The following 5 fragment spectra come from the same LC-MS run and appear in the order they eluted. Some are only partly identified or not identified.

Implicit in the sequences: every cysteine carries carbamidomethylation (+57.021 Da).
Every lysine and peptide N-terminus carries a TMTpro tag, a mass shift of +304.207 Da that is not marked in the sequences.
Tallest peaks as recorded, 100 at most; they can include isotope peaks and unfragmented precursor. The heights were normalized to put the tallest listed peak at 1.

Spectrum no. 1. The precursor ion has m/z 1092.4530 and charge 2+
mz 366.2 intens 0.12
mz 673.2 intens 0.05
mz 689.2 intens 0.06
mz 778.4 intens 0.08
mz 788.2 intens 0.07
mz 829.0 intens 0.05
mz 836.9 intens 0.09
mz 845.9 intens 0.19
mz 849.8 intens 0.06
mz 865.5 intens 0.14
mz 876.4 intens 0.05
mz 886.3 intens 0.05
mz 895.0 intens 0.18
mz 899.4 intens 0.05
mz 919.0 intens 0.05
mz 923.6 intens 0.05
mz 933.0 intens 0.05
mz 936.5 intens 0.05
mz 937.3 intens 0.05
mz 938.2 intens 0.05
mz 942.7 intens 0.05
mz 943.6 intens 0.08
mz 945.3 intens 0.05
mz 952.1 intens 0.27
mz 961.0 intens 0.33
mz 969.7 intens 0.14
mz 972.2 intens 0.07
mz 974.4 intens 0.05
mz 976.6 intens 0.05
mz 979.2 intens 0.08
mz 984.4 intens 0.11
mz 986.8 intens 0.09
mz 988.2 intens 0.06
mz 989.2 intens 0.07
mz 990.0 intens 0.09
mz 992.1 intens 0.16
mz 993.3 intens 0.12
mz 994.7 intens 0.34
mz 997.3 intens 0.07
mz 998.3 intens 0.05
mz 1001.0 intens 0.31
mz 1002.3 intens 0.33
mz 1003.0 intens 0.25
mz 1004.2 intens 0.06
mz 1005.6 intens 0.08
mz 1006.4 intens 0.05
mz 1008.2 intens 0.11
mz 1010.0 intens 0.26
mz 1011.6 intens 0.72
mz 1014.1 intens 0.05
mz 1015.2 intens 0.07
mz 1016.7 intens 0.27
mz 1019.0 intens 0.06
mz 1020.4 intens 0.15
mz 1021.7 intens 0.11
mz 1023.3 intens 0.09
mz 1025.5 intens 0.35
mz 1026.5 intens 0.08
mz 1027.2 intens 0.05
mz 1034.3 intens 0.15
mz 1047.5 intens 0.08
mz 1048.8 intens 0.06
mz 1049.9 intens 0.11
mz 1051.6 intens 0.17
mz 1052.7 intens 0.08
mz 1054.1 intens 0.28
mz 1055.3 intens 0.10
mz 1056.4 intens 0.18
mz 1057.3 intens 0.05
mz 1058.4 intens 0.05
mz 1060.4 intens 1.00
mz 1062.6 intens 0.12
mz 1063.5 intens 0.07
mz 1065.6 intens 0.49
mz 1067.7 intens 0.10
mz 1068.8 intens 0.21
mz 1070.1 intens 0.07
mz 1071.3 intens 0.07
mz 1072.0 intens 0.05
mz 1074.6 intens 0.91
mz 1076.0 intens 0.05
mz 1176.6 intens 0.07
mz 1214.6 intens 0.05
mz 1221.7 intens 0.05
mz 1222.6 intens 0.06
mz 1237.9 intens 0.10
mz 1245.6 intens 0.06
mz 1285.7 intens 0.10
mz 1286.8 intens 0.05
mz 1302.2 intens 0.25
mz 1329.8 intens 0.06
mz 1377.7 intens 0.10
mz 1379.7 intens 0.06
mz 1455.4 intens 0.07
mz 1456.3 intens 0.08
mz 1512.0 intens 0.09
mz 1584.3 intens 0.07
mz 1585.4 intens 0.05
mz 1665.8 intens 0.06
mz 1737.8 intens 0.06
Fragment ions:
1008.2,y8
778.4,b5
865.5,b6
1002.3,b7
1176.6,b9
1377.7,b11
895.0,b14^2
1010.0,b16^2
997.3,y9-H3PO4
1379.7,y13-H3PO4
984.4,b7-H2O
1245.6,b10-H2O
845.9,b14-H3PO4^2
961.0,b16-H3PO4^2
1001.0,b16-H2O^2
974.4,a7
998.3,y9-H3PO4 iso1
Candidate peptides:
* TLSTASHSSSNS[+79.9663]EDTEM[+15.9949] [0.70]
* TLSTASHSSS[+79.9663]NSEDTEM[+15.9949] [0.15]
* TLSTASHS[+79.9663]SSNSEDTEM[+15.9949] [0.05]
The peaks do not settle the modification site.
Protein match: Na(+)/H(+) exchange regulatory cofactor NHE-RF3 (Pdzk1, Q9JIL4)
Position in protein: 503-519

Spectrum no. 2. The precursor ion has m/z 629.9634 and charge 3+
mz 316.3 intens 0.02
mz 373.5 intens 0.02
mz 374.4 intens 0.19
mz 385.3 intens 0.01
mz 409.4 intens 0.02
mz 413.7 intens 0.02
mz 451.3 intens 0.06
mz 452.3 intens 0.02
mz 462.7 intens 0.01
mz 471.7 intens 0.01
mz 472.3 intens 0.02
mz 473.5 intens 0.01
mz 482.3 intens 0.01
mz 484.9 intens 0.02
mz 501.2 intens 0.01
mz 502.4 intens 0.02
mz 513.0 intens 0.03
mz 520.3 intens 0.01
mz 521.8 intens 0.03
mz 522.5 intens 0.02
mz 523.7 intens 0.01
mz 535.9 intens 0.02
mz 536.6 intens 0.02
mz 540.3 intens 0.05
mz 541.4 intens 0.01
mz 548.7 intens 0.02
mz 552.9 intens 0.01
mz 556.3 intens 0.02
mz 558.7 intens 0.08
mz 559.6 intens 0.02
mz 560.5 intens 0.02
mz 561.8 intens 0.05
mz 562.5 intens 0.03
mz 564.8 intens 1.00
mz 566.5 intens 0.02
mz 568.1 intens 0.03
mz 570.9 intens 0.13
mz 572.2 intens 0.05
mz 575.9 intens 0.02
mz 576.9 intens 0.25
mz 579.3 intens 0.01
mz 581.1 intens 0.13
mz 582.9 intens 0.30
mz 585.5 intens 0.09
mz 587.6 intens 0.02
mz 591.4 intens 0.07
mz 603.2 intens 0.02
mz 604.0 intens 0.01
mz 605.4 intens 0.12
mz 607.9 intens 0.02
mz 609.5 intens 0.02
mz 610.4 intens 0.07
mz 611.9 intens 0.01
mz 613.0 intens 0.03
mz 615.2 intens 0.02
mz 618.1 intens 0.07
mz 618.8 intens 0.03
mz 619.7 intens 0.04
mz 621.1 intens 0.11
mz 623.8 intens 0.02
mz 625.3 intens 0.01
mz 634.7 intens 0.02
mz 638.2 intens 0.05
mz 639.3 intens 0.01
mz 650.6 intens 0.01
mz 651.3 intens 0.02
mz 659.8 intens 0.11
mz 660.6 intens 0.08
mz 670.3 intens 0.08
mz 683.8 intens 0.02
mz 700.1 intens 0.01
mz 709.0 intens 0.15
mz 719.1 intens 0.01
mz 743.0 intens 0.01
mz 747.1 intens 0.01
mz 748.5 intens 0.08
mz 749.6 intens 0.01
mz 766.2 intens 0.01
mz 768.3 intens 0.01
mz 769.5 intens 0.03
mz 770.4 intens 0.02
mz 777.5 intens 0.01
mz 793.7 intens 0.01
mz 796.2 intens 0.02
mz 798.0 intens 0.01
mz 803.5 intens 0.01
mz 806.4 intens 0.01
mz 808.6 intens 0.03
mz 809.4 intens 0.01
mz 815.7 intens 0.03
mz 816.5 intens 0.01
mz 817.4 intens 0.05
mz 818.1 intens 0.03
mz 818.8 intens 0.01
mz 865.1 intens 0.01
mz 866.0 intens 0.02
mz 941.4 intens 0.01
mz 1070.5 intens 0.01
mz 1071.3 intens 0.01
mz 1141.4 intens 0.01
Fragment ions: none made
Candidate peptides: none found

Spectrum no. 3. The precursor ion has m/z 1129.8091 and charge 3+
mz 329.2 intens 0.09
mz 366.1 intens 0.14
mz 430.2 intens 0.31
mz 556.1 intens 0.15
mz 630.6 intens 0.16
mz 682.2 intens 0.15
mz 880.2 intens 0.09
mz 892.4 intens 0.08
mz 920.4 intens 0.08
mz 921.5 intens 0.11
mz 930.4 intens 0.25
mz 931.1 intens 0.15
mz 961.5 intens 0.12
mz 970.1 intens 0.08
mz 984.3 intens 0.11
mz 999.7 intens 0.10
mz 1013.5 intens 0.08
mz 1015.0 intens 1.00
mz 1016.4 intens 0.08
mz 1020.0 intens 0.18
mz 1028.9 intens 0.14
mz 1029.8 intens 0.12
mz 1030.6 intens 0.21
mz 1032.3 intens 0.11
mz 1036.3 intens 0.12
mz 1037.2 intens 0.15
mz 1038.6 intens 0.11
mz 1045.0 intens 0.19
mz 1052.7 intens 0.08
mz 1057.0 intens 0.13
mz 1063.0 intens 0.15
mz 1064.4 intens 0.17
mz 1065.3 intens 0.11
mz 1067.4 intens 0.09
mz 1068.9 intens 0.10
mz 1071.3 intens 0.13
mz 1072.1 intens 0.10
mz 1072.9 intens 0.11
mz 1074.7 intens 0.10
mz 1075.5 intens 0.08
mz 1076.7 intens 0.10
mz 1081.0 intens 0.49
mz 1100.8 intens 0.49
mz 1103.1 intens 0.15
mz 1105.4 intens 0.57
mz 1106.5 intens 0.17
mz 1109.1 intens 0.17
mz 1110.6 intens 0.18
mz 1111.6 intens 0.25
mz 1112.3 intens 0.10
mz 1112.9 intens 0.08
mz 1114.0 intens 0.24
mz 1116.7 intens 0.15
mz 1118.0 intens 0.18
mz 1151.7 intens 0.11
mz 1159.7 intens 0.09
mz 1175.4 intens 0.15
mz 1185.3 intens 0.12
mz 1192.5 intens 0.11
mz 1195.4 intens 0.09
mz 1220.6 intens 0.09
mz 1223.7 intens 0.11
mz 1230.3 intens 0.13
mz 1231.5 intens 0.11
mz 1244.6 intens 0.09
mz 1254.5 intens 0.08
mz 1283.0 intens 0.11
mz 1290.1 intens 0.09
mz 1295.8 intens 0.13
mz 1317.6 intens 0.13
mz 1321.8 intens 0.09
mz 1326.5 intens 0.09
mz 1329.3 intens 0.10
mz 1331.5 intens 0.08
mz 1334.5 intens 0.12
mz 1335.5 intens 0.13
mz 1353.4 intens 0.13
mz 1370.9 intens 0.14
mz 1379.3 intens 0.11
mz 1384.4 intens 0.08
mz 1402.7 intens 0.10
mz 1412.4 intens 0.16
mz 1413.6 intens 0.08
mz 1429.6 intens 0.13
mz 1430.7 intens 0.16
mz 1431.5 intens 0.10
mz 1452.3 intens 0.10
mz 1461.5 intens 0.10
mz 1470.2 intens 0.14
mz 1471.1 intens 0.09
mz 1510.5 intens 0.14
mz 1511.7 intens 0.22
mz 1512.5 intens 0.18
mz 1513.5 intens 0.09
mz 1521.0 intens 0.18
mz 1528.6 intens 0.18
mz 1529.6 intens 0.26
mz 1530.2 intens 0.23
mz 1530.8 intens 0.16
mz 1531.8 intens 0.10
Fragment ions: none made
Candidate peptides: no peptide assigned

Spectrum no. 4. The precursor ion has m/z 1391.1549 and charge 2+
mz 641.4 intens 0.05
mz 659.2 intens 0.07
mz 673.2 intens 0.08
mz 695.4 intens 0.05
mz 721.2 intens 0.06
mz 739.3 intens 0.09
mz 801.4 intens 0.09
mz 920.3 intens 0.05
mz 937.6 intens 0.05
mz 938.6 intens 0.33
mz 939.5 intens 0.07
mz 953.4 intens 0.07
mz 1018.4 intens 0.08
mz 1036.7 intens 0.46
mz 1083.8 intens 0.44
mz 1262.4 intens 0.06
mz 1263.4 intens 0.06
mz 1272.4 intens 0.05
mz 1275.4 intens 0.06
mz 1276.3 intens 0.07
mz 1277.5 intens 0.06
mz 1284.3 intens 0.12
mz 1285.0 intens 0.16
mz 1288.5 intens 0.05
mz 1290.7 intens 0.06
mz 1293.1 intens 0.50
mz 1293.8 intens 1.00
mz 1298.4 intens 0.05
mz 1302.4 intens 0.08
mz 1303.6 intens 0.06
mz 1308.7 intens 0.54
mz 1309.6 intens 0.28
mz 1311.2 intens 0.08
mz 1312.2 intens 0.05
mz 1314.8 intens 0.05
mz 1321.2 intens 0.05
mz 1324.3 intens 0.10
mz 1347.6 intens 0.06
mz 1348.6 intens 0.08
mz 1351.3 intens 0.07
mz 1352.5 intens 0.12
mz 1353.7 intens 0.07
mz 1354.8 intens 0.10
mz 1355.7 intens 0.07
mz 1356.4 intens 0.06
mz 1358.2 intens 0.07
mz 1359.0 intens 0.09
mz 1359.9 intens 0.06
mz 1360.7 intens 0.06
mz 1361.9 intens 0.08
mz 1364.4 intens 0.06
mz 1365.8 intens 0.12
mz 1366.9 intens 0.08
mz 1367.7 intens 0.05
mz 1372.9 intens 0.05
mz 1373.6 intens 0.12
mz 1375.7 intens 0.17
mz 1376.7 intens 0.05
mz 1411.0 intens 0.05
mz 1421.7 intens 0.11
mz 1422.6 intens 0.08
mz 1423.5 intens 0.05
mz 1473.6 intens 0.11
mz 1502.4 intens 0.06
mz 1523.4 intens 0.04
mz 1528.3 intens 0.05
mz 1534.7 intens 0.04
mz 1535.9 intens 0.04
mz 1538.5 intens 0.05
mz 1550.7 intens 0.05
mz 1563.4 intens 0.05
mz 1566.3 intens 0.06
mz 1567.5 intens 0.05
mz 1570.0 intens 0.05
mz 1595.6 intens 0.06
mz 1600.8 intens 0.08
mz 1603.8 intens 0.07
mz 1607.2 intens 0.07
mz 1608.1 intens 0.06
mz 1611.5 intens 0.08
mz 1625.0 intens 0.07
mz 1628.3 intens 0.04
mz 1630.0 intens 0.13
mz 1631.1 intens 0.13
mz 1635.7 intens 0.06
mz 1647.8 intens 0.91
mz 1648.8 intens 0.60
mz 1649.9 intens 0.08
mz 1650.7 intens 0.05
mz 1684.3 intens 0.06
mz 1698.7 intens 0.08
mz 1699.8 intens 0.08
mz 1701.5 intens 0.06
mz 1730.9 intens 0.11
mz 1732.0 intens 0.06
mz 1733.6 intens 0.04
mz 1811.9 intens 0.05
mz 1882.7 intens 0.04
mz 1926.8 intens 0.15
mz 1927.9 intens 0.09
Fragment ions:
801.4,y7
1083.8,y10
1308.7,y12
1421.7,y13
1550.7,y14
1647.8,y15
1927.9,y17
1473.6,b10
1698.7,b12
1290.7,y12-H2O
1730.9,y16-H3PO4
1926.8,y18-H3PO4
659.2,b4-H3PO4
739.3,b4-H2O
1375.7,b10-H3PO4
1600.8,b12-H3PO4
1811.9,b14-H3PO4
1309.6,y12 iso1
1376.7,b10-H3PO4 iso1
1422.6,y13 iso1
1648.8,y15 iso1
1699.8,b12 iso1
1732.0,y16-H3PO4 iso1
Candidate peptides:
* S[+79.9663]PTSPVT[+79.9663]PELPQPNAPTEVEAR [0.40]
* SPTS[+79.9663]PVT[+79.9663]PELPQPNAPTEVEAR [0.30]
* S[+79.9663]PTS[+79.9663]PVTPELPQPNAPTEVEAR [0.10]
The peaks do not settle the modification site.
Protein match: F-box only protein 50 (Nccrp1, G3X9C2)
Position in protein: 40-61

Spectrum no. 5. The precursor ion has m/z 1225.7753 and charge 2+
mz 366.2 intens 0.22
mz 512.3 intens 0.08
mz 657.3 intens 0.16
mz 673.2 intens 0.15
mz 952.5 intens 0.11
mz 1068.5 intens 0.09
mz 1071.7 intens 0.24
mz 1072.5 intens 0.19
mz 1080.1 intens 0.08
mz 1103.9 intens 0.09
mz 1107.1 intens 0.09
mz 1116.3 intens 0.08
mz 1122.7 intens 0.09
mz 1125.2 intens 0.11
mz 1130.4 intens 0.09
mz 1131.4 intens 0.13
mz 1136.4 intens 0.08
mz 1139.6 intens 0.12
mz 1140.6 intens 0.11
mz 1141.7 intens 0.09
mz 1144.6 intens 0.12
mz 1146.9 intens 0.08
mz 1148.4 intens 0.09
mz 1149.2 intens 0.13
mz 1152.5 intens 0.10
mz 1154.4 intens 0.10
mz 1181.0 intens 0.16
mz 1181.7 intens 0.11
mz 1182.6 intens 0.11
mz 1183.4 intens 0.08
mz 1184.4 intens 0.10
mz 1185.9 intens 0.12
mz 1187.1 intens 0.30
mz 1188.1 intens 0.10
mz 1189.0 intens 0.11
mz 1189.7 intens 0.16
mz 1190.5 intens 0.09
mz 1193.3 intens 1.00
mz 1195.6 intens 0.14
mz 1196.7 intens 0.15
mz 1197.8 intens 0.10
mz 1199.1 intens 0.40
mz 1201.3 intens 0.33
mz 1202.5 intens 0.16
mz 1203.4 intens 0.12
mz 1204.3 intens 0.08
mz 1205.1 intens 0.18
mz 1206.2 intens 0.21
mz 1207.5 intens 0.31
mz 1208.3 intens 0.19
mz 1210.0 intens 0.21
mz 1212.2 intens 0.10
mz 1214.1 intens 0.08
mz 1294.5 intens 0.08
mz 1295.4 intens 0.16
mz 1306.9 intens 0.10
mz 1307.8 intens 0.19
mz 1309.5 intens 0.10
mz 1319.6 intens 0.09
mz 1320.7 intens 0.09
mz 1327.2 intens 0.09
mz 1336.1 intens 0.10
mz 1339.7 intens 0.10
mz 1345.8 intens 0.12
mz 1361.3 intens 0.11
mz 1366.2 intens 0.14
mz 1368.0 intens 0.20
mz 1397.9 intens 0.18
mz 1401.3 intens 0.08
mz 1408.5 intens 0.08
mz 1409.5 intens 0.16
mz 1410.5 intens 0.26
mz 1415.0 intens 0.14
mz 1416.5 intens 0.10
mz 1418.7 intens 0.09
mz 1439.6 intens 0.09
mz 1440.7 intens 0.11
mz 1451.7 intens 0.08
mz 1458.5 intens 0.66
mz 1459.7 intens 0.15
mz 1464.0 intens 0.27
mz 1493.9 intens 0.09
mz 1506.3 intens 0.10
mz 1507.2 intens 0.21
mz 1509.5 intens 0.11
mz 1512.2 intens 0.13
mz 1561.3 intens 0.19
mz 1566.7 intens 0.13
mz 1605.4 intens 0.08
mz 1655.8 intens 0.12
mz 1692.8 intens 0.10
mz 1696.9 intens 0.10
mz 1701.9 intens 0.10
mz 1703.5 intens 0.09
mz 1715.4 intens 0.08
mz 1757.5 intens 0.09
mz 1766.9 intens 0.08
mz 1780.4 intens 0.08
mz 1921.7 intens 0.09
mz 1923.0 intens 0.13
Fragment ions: none made
Candidate peptides: no confident match

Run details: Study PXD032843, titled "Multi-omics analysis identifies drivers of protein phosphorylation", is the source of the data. Sample origin: Mus musculus. Proteins were digested with trypsin. Fragmentation mode: CID. Fragments were measured at unit resolution, so match them within 0.5 m/z.